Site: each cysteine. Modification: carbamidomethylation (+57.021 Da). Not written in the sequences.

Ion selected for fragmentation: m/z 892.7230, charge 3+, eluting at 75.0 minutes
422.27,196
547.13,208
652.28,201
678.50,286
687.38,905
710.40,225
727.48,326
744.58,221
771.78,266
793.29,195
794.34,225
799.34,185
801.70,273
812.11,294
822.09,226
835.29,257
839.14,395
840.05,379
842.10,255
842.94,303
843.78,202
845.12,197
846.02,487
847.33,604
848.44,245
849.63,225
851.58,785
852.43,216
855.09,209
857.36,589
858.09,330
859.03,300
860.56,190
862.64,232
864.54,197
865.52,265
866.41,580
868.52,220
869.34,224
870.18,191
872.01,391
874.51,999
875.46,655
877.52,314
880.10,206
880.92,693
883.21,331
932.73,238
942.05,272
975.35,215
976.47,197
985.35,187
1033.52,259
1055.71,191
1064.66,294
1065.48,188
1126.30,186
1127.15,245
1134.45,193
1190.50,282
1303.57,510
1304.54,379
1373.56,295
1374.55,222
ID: CFELDFYSQLPAATGEDGQENER
Chance of being right: 0.90
Formula: C114H166N30O43S; Explained intensity: 29%; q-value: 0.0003; Measured neutral mass: 2675.147 Da; Residues whose order the peaks leave open: C1-Y7, S8-Q9, P11-A13, G15-E16, D17-Q19, E20-R23
Fragment ions: 547.13 -> y4, 847.33 -> y7, 1033.52 -> y9, 1134.45 -> y10, 1373.56 -> y13, 687.38 -> y13++, 851.58 -> y16++, 975.35 -> b7, 1190.50 -> b9, 1303.57 -> b10, 771.78 -> b13++, 794.34 -> b6-H2O, 727.48 -> b12-H2O++, 848.44 -> y7 iso1, 1304.54 -> b10 iso1, 1374.55 -> y13 iso1

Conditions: The sample was digested using trypsin. MS/MS fragmentation: CID. MS2 resolution: low (0.5 m/z tolerance).